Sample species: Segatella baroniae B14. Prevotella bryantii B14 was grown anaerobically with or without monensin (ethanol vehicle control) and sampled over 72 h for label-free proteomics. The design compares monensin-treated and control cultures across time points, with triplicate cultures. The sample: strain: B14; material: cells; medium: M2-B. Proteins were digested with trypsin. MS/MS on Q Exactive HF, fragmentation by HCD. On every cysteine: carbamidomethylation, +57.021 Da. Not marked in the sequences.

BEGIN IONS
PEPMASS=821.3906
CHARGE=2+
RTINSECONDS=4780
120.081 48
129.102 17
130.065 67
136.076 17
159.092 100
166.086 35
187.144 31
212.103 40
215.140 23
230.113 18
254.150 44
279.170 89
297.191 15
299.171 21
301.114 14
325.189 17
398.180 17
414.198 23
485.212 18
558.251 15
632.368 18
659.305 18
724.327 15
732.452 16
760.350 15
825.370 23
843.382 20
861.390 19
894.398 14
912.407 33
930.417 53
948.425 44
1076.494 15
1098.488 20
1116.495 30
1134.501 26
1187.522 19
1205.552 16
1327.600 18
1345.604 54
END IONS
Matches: {"IGQDGSTTTSWAGTLF": 0.99}
Modifications: none
Molecular formula: C72H108N18O26
From protein: Outer membrane protein (PBR_0331, D8DXY2)
Precursor neutral mass: 1640.767 Da
Cleavage: one end was not made by the enzyme
Residues whose order the peaks leave open: I1-Q3, G5-S6, G13-T14
Assignments: {"120.081": "Imm-F", "159.092": "Imm-W", "166.086": "y1+", "187.144": "internal TL-CO", "212.103": "internal AGT-H2O", "215.140": "internal TL", "230.113": "internal AGT", "279.170": "y2+", "299.171": "b3+", "301.114": "internal GQD", "414.198": "b4+", "558.251": "b6+", "659.305": "b7+", "760.350": "b8+", "843.382": "b9-H2O+", "861.390": "b9+", "930.417": "b10-H2O+", "948.425": "b10+", "1116.495": "b11-H2O+", "1134.501": "b11+", "1187.522": "b12-H2O+", "1205.552": "b12+", "1345.604": "b14-H2O+"}